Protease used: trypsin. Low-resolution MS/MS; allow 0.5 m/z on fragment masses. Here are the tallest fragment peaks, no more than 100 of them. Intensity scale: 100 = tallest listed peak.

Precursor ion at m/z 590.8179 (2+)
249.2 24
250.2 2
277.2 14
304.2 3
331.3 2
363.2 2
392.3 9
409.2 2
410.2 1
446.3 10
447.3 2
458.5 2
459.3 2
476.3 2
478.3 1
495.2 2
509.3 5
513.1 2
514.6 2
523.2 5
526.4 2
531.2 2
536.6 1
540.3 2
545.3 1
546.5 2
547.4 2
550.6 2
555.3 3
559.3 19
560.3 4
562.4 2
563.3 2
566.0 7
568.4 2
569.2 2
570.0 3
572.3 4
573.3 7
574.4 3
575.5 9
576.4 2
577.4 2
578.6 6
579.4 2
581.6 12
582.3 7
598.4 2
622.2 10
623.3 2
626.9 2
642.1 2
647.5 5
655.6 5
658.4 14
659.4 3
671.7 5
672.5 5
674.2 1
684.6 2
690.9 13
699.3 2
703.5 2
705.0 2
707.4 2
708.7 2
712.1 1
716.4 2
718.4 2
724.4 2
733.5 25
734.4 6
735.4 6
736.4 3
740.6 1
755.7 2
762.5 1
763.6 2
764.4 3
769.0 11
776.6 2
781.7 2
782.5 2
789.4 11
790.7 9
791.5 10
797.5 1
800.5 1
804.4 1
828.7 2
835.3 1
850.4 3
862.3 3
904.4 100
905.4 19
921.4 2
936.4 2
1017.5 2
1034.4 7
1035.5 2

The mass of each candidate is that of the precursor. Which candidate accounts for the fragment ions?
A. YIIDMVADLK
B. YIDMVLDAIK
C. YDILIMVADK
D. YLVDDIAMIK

Choose B, YIDMVLDAIK. Match counts for b and y ions: 10 for A, 16 for B, 6 for C and 8 for D.

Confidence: firm, 99%
Peak assignments: 446.3 [y4]; 559.3 [y5]; 658.4 [y6]; 789.4 [y7]; 904.4 [y8]; 277.2 [b2]; 392.3 [b3]; 523.2 [b4]; 622.2 [b5]; 735.4 [b6]; 850.4 [b7]; 1034.4 [b9]; 249.2 [a2]; 495.2 [a4]; 707.4 [a6]; 581.6 [prec-H2O²⁺]; 447.3 [y4 iso1]; 560.3 [y5 iso1]; 623.3 [b5 iso1]; 659.4 [y6 iso1]; 736.4 [b6 iso1]; 905.4 [y8 iso1]; 1035.5 [b9 iso1]